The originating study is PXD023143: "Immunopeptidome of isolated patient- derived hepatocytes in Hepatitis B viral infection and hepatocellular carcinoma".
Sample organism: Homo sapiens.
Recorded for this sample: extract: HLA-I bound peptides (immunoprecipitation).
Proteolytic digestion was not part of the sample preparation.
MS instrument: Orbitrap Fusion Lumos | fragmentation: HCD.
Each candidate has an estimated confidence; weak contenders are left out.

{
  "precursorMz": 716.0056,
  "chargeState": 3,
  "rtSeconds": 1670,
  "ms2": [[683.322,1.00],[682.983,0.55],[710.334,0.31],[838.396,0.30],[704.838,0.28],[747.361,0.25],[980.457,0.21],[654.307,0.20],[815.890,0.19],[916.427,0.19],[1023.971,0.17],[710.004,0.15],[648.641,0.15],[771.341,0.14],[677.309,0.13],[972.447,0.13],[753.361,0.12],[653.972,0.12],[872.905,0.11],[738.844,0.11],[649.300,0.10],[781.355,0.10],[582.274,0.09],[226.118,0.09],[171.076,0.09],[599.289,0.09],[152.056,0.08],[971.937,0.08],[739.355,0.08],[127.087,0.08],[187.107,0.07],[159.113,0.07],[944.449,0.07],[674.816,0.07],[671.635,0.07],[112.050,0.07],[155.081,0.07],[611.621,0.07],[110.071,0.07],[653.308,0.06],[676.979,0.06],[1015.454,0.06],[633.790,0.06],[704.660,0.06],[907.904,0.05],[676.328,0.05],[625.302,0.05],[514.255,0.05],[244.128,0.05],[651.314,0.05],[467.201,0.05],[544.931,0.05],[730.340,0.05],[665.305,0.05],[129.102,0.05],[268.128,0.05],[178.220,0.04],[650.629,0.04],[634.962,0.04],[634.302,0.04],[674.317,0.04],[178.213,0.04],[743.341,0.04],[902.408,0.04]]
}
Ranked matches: {"VSGASNHQPNSNSGRYRDTV": "90%"}
Mods: none
Chemical formula: C86H136N32O33
Monoisotopic mass: 2144.9948 Da
Intensity explained: 63%
Cleavages seen: 8 of 19
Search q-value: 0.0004
Protein match: Isoleucine--tRNA ligase, mitochondrial (IARS2, Q9NSE4)
Species: Homo sapiens
Neutral mass: 2144.995 Da
Marked peaks:
ion	m/z
y12^2+	683.322
y19^3+	682.983
precursor-17^3+	710.334
y13^2+	747.361
y18^2+	980.457
y18^3+ 13C	654.307
y14^2+	815.890
y16^2+	916.427
y19^2+	1023.971
precursor-18^3+	710.004
y18-17^2+ 13C	972.447
a8	753.361
y18^3+	653.972
y15^2+	872.905
b15-17^2+	738.844
b8	781.355
b3-18	226.118
y18-17^2+	971.937
b2	187.107
a2	159.113
y12-17^2+	674.816
imm H	110.071
b7	653.308
y19-17^2+	1015.454
y16-17^2+	907.904
a7	625.302
b3	244.128
int SNHQ	467.201
y17^3+	634.962
y12-18^2+	674.317